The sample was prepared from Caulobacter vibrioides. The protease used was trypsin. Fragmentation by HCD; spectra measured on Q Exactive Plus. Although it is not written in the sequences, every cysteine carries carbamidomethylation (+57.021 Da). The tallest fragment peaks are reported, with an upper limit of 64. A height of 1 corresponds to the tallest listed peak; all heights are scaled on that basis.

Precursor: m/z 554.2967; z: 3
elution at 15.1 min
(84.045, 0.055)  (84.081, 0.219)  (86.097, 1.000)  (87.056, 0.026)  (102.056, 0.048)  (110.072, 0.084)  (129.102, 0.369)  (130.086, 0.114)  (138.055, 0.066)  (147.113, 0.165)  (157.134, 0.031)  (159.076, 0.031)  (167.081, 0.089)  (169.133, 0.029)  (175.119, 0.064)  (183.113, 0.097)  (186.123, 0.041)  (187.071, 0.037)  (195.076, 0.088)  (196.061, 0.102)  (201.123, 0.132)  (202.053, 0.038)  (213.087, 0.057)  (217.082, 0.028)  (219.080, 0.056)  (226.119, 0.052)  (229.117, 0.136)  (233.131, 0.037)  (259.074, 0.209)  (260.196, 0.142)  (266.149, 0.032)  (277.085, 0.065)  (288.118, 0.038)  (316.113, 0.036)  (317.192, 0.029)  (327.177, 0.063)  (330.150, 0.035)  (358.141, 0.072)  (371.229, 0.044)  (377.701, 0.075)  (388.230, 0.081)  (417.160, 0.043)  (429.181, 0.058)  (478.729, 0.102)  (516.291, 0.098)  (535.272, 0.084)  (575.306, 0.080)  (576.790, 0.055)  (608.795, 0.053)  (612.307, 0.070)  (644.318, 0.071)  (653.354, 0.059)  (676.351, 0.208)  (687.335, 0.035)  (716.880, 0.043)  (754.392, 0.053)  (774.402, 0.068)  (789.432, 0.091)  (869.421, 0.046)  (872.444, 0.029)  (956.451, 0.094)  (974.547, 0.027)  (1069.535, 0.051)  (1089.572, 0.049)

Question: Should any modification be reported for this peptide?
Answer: Negative.

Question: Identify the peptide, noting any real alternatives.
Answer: LDTNKDGKITGEELK
Estimated probability: 0.99

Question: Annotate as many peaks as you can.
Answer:
mz,ion
86.097,imm(L/I)
129.102,y1-H2O
84.081,imm(K-NH3)
676.351,y6
147.113,y1
260.196,y2
229.117,b2
201.123,a2
130.086,y1-NH3
789.432,y7
535.272,b10-NH3²⁺
575.306,y5
774.402,y14²⁺
84.045,imm(E-H2O)
1069.535,b10-NH3
1089.572,y10
102.056,imm(E)
371.229,y3-H2O
716.880,y13²⁺
417.160,int TGEE
186.123,int GK
288.118,int TGE
187.071,int GE
316.113,int GEE
687.335,b6
159.076,int TG
872.444,b8
217.082,int DT
974.547,y9
87.056,imm(N)
Probable second peptide in the scan: EM[Oxidation]VAM[Oxidation]LSDTHQAAAR/3 at m/z 554.92, with y1 175.119, b2 277.085, y3 317.192, y4 388.230, y5 516.291, y7 754.392, y8 869.421, y9 956.451